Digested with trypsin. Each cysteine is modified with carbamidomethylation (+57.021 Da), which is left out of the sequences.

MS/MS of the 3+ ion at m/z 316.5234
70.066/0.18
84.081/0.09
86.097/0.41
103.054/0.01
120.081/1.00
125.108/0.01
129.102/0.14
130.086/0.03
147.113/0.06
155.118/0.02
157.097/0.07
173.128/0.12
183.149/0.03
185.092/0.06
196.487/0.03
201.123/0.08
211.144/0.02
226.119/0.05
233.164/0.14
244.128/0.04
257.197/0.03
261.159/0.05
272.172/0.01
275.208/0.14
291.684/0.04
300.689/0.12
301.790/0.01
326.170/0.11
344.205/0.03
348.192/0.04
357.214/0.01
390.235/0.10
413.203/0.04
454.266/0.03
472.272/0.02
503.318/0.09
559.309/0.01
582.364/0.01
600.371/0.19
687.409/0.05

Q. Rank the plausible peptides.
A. FLSPLDKK
Est. probability: 99%

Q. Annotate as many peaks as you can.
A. immonium P 70.066; immonium K-NH3 84.081; immonium L/I 86.097; immonium F 120.081; y1-H2O 129.102; y1-NH3 130.086; y1 147.113; int SP-CO 157.097; int LS-CO 173.128; int PL-CO 183.149; int SP 185.092; int LS 201.123; int PL 211.144; a2 233.164; int DK 244.128; y2-H2O 257.197; b2 261.159; y2 275.208; y5-H2O 2+ 291.684; y5 2+ 300.689; int PLD 326.170; y6 2+ 344.205; b3 348.192; int LDK 357.214; y3 390.235; int SPLD 413.203; int PLDK 454.266; y4 503.318; y5-H2O 582.364; y5 600.371; y6 687.409